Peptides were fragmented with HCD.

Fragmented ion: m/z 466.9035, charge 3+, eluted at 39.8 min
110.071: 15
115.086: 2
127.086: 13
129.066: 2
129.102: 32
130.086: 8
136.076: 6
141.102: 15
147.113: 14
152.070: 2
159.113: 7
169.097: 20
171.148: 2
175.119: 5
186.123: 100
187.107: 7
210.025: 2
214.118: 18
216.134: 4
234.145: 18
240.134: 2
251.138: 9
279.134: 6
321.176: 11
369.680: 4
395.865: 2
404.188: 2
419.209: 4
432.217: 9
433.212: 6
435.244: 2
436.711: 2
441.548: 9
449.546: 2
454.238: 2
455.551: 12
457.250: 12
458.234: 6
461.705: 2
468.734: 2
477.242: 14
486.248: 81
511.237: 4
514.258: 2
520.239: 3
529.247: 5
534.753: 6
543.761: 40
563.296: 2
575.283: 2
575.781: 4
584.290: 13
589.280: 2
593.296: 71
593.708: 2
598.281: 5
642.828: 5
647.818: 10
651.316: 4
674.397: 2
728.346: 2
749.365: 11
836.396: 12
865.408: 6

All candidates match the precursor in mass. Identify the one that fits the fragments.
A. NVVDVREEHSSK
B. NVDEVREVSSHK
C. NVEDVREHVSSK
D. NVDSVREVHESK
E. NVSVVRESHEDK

A, that is, NVVDVREEHSSK. Matched fragment ions of the b and y series: 10 for A, 5 for B, 6 for C, 6 for D and 4 for E.

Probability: 0.99
Marked peaks: 110.071: H immonium, 129.102: y1-H2O, 130.086: y1-NH3, 147.113: y1, 186.123: a2, 214.118: b2, 216.134: y2-H2O, 234.145: y2, 321.176: y3, 395.865: y10^3, 436.711: y7^2, 458.234: y4, 477.242: y8-H2O^2, 486.248: y8^2, 514.258: VREE internal, 534.753: y9-H2O^2, 543.761: y9^2, 584.290: y10-H2O^2, 593.296: y10^2, 642.828: y11^2